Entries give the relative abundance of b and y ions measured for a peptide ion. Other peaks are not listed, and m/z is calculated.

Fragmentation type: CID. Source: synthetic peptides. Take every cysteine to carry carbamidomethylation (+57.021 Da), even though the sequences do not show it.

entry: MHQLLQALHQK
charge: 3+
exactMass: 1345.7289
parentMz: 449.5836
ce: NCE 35
peakList:
- MZ: 138.089
  i: 0.002
  ann: "y2 2+"
- MZ: 147.113
  i: 0.026
  ann: "y1"
- MZ: 199.086
  i: 0.017
  ann: "b3 2+"
- MZ: 206.619
  i: 0.032
  ann: "y3 2+"
- MZ: 255.628
  i: 0.006
  ann: "b4 2+"
- MZ: 263.161
  i: 0.067
  ann: "y4 2+"
- MZ: 269.107
  i: 0.527
  ann: "b2"
- MZ: 275.171
  i: 0.121
  ann: "y2"
- MZ: 312.170
  i: 0.128
  ann: "b5 2+"
- MZ: 362.709
  i: 0.190
  ann: "y6 2+"
- MZ: 376.200
  i: 0.148
  ann: "b6 2+"
- MZ: 397.165
  i: 0.124
  ann: "b3"
- MZ: 411.718
  i: 0.084
  ann: "b7 2+"
- MZ: 412.230
  i: 0.280
  ann: "y3"
- MZ: 419.251
  i: 0.089
  ann: "y7 2+"
- MZ: 468.260
  i: 0.022
  ann: "b8 2+"
- MZ: 475.793
  i: 0.119
  ann: "y8 2+"
- MZ: 510.249
  i: 0.357
  ann: "b4"
- MZ: 525.314
  i: 0.263
  ann: "y4"
- MZ: 536.790
  i: 0.295
  ann: "b9 2+"
- MZ: 539.822
  i: 0.920
  ann: "y9 2+"
- MZ: 596.352
  i: 0.572
  ann: "y5"
- MZ: 600.819
  i: 0.102
  ann: "b10 2+"
- MZ: 608.352
  i: 1.000
  ann: "y10 2+"
- MZ: 623.333
  i: 0.255
  ann: "b5"
- MZ: 724.410
  i: 0.217
  ann: "y6"
- MZ: 751.392
  i: 0.067
  ann: "b6"
- MZ: 822.429
  i: 0.090
  ann: "b7"
- MZ: 837.494
  i: 0.033
  ann: "y7"
- MZ: 935.513
  i: 0.041
  ann: "b8"
- MZ: 950.578
  i: 0.014
  ann: "y8"
- MZ: 1072.572
  i: 0.004
  ann: "b9"

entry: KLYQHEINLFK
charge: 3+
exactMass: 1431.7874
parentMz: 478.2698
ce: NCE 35
peakList:
- MZ: 147.113
  i: 0.058
  ann: "y1"
- MZ: 242.186
  i: 0.015
  ann: "b2"
- MZ: 261.158
  i: 0.006
  ann: "y4 2+"
- MZ: 267.158
  i: 0.010
  ann: "b4 2+"
- MZ: 294.181
  i: 0.099
  ann: "y2"
- MZ: 335.687
  i: 0.182
  ann: "b5 2+"
- MZ: 382.221
  i: 0.010
  ann: "y6 2+"
- MZ: 400.208
  i: 0.343
  ann: "b6 2+"
- MZ: 405.250
  i: 0.039
  ann: "b3"
- MZ: 407.265
  i: 0.044
  ann: "y3"
- MZ: 450.751
  i: 0.196
  ann: "y7 2+"
- MZ: 456.751
  i: 0.069
  ann: "b7 2+"
- MZ: 513.772
  i: 0.176
  ann: "b8 2+"
- MZ: 514.780
  i: 0.039
  ann: "y8 2+"
- MZ: 521.308
  i: 0.147
  ann: "y4"
- MZ: 533.308
  i: 0.030
  ann: "b4"
- MZ: 570.314
  i: 0.335
  ann: "b9 2+"
- MZ: 596.311
  i: 0.773
  ann: "y9 2+"
- MZ: 634.392
  i: 0.412
  ann: "y5"
- MZ: 643.848
  i: 0.399
  ann: "b10 2+"
- MZ: 652.854
  i: 1.000
  ann: "y10 2+"
- MZ: 670.367
  i: 0.074
  ann: "b5"
- MZ: 763.435
  i: 0.299
  ann: "y6"
- MZ: 799.410
  i: 0.008
  ann: "b6"
- MZ: 900.494
  i: 0.076
  ann: "y7"
- MZ: 912.494
  i: 0.005
  ann: "b7"
- MZ: 1026.537
  i: 0.004
  ann: "b8"
- MZ: 1028.552
  i: 0.008
  ann: "y8"
- MZ: 1139.621
  i: 0.008
  ann: "b9"
- MZ: 1191.616
  i: 0.001
  ann: "y9"

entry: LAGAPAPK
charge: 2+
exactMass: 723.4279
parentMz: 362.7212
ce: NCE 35
peakList:
- MZ: 147.113
  i: 0.065
  ann: "y1"
- MZ: 185.128
  i: 0.356
  ann: "b2"
- MZ: 242.150
  i: 0.020
  ann: "b3"
- MZ: 244.166
  i: 0.024
  ann: "y2"
- MZ: 306.179
  i: 0.021
  ann: "y7 2+"
- MZ: 313.187
  i: 0.070
  ann: "b4"
- MZ: 315.203
  i: 0.014
  ann: "y3"
- MZ: 410.240
  i: 0.008
  ann: "b5"
- MZ: 412.255
  i: 0.126
  ann: "y4"
- MZ: 481.277
  i: 0.013
  ann: "b6"
- MZ: 483.293
  i: 0.021
  ann: "y5"
- MZ: 540.314
  i: 1.000
  ann: "y6"
- MZ: 578.330
  i: 0.013
  ann: "b7"
- MZ: 611.351
  i: 0.144
  ann: "y7"

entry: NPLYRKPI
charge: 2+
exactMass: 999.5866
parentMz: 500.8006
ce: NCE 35
peakList:
- MZ: 212.103
  i: 0.048
  ann: "b2"
- MZ: 229.155
  i: 0.224
  ann: "y2"
- MZ: 257.179
  i: 0.006
  ann: "y4 2+"
- MZ: 325.187
  i: 0.086
  ann: "b3"
- MZ: 338.711
  i: 0.032
  ann: "y5 2+"
- MZ: 357.250
  i: 0.044
  ann: "y3"
- MZ: 395.253
  i: 0.254
  ann: "y6 2+"
- MZ: 435.253
  i: 0.173
  ann: "b7 2+"
- MZ: 443.779
  i: 1.000
  ann: "y7 2+"
- MZ: 488.250
  i: 0.031
  ann: "b4"
- MZ: 513.351
  i: 0.056
  ann: "y4"
- MZ: 644.352
  i: 0.036
  ann: "b5"
- MZ: 676.414
  i: 0.351
  ann: "y5"
- MZ: 772.446
  i: 0.338
  ann: "b6"
- MZ: 789.498
  i: 0.097
  ann: "y6"
- MZ: 869.499
  i: 0.013
  ann: "b7"
- MZ: 886.551
  i: 0.012
  ann: "y7"

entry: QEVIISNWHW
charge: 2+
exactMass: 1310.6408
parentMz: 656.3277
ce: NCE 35
peakList:
- MZ: 205.097
  i: 0.008
  ann: "y1"
- MZ: 258.108
  i: 0.071
  ann: "b2"
- MZ: 342.156
  i: 0.050
  ann: "y2"
- MZ: 357.177
  i: 0.140
  ann: "b3"
- MZ: 365.159
  i: 0.002
  ann: "y5 2+"
- MZ: 421.701
  i: 0.009
  ann: "y6 2+"
- MZ: 470.261
  i: 0.094
  ann: "b4"
- MZ: 478.243
  i: 0.050
  ann: "y7 2+"
- MZ: 528.235
  i: 0.149
  ann: "y3"
- MZ: 554.283
  i: 0.081
  ann: "b9 2+"
- MZ: 583.345
  i: 0.090
  ann: "b5"
- MZ: 592.298
  i: 0.003
  ann: "y9 2+"
- MZ: 642.278
  i: 0.145
  ann: "y4"
- MZ: 670.377
  i: 0.013
  ann: "b6"
- MZ: 729.310
  i: 1.000
  ann: "y5"
- MZ: 784.420
  i: 0.013
  ann: "b7"
- MZ: 842.394
  i: 0.708
  ann: "y6"
- MZ: 955.478
  i: 0.285
  ann: "y7"
- MZ: 970.499
  i: 0.010
  ann: "b8"
- MZ: 1054.547
  i: 0.147
  ann: "y8"
- MZ: 1107.558
  i: 0.011
  ann: "b9"
- MZ: 1183.589
  i: 0.004
  ann: "y9"

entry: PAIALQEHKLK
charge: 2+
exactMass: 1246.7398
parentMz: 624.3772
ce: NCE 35
peakList:
- MZ: 260.197
  i: 0.198
  ann: "y2"
- MZ: 282.181
  i: 0.181
  ann: "b3"
- MZ: 353.218
  i: 0.303
  ann: "b4"
- MZ: 388.292
  i: 0.139
  ann: "y3"
- MZ: 430.735
  i: 0.182
  ann: "b8 2+"
- MZ: 448.272
  i: 0.058
  ann: "y7 2+"
- MZ: 466.302
  i: 0.260
  ann: "b5"
- MZ: 483.790
  i: 0.069
  ann: "y8 2+"
- MZ: 494.782
  i: 0.346
  ann: "b9 2+"
- MZ: 525.351
  i: 0.251
  ann: "y4"
- MZ: 540.332
  i: 0.559
  ann: "y9 2+"
- MZ: 551.324
  i: 1.000
  ann: "b10 2+"
- MZ: 575.851
  i: 0.344
  ann: "y10 2+"
- MZ: 594.361
  i: 0.373
  ann: "b6"
- MZ: 654.393
  i: 0.177
  ann: "y5"
- MZ: 723.404
  i: 0.133
  ann: "b7"
- MZ: 782.452
  i: 0.327
  ann: "y6"
- MZ: 860.462
  i: 0.374
  ann: "b8"
- MZ: 895.536
  i: 0.376
  ann: "y7"
- MZ: 966.573
  i: 0.337
  ann: "y8"
- MZ: 988.557
  i: 0.363
  ann: "b9"
- MZ: 1079.657
  i: 0.085
  ann: "y9"
- MZ: 1101.641
  i: 0.208
  ann: "b10"
- MZ: 1150.694
  i: 0.007
  ann: "y10"

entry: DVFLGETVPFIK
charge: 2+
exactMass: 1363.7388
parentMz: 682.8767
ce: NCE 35
peakList:
- MZ: 215.103
  i: 0.028
  ann: "b2"
- MZ: 260.197
  i: 0.012
  ann: "y2"
- MZ: 362.171
  i: 0.215
  ann: "b3"
- MZ: 407.265
  i: 0.016
  ann: "y3"
- MZ: 417.242
  i: 0.001
  ann: "y7 2+"
- MZ: 475.255
  i: 0.157
  ann: "b4"
- MZ: 504.318
  i: 1.000
  ann: "y4"
- MZ: 532.277
  i: 0.063
  ann: "b5"
- MZ: 575.829
  i: 0.367
  ann: "y10 2+"
- MZ: 603.386
  i: 0.153
  ann: "y5"
- MZ: 625.363
  i: 0.006
  ann: "y11 2+"
- MZ: 661.319
  i: 0.109
  ann: "b6"
- MZ: 704.434
  i: 0.155
  ann: "y6"
- MZ: 762.367
  i: 0.114
  ann: "b7"
- MZ: 833.477
  i: 0.135
  ann: "y7"
- MZ: 861.435
  i: 0.315
  ann: "b8"
- MZ: 890.498
  i: 0.619
  ann: "y8"
- MZ: 958.488
  i: 0.008
  ann: "b9"
- MZ: 1003.582
  i: 0.141
  ann: "y9"
- MZ: 1105.556
  i: 0.012
  ann: "b10"
- MZ: 1150.651
  i: 0.052
  ann: "y10"
- MZ: 1218.641
  i: 0.062
  ann: "b11"

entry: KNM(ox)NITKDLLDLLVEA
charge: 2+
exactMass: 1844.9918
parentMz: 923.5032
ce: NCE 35
peakList:
- MZ: 318.166
  i: 0.014
  ann: "y3"
- MZ: 390.181
  i: 0.006
  ann: "b3"
- MZ: 431.250
  i: 0.014
  ann: "y4"
- MZ: 481.242
  i: 0.005
  ann: "b8 2+"
- MZ: 504.223
  i: 0.011
  ann: "b4"
- MZ: 537.784
  i: 0.018
  ann: "b9 2+"
- MZ: 544.334
  i: 0.032
  ann: "y5"
- MZ: 594.326
  i: 0.027
  ann: "b10 2+"
- MZ: 615.353
  i: 0.006
  ann: "y11 2+"
- MZ: 617.308
  i: 0.117
  ann: "b5"
- MZ: 651.840
  i: 0.057
  ann: "b11 2+"
- MZ: 659.361
  i: 0.015
  ann: "y6"
- MZ: 708.382
  i: 0.183
  ann: "b12 2+"
- MZ: 718.355
  i: 0.076
  ann: "b6"
- MZ: 764.924
  i: 0.334
  ann: "b13 2+"
- MZ: 772.445
  i: 0.029
  ann: "y7"
- MZ: 802.434
  i: 0.011
  ann: "y14 2+"
- MZ: 814.458
  i: 1.000
  ann: "b14 2+"
- MZ: 846.450
  i: 0.102
  ann: "b7"
- MZ: 859.456
  i: 0.010
  ann: "y15 2+"
- MZ: 878.979
  i: 0.686
  ann: "b15 2+"
- MZ: 885.529
  i: 0.025
  ann: "y8"
- MZ: 961.477
  i: 0.072
  ann: "b8"
- MZ: 1000.556
  i: 0.004
  ann: "y9"
- MZ: 1074.561
  i: 0.085
  ann: "b9"
- MZ: 1128.651
  i: 0.022
  ann: "y10"
- MZ: 1187.645
  i: 0.135
  ann: "b10"
- MZ: 1229.699
  i: 0.052
  ann: "y11"
- MZ: 1302.672
  i: 0.165
  ann: "b11"
- MZ: 1342.783
  i: 0.006
  ann: "y12"
- MZ: 1415.756
  i: 0.083
  ann: "b12"
- MZ: 1456.826
  i: 0.007
  ann: "y13"
- MZ: 1528.840
  i: 0.038
  ann: "b13"
- MZ: 1603.861
  i: 0.005
  ann: "y14"
- MZ: 1627.909
  i: 0.009
  ann: "b14"
- MZ: 1717.904
  i: 0.006
  ann: "y15"

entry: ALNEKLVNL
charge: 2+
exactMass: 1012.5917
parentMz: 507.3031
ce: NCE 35
peakList:
- MZ: 185.128
  i: 0.159
  ann: "b2"
- MZ: 246.145
  i: 0.503
  ann: "y2"
- MZ: 299.171
  i: 0.043
  ann: "b3"
- MZ: 345.213
  i: 0.081
  ann: "y3"
- MZ: 358.221
  i: 0.002
  ann: "y6 2+"
- MZ: 384.734
  i: 0.012
  ann: "b7 2+"
- MZ: 415.243
  i: 0.284
  ann: "y7 2+"
- MZ: 428.214
  i: 0.179
  ann: "b4"
- MZ: 441.756
  i: 0.243
  ann: "b8 2+"
- MZ: 458.297
  i: 0.055
  ann: "y4"
- MZ: 471.785
  i: 0.063
  ann: "y8 2+"
- MZ: 556.309
  i: 0.066
  ann: "b5"
- MZ: 586.392
  i: 0.131
  ann: "y5"
- MZ: 669.393
  i: 0.128
  ann: "b6"
- MZ: 715.435
  i: 0.123
  ann: "y6"
- MZ: 768.461
  i: 1.000
  ann: "b7"
- MZ: 829.478
  i: 0.672
  ann: "y7"
- MZ: 882.504
  i: 0.223
  ann: "b8"
- MZ: 942.562
  i: 0.001
  ann: "y8"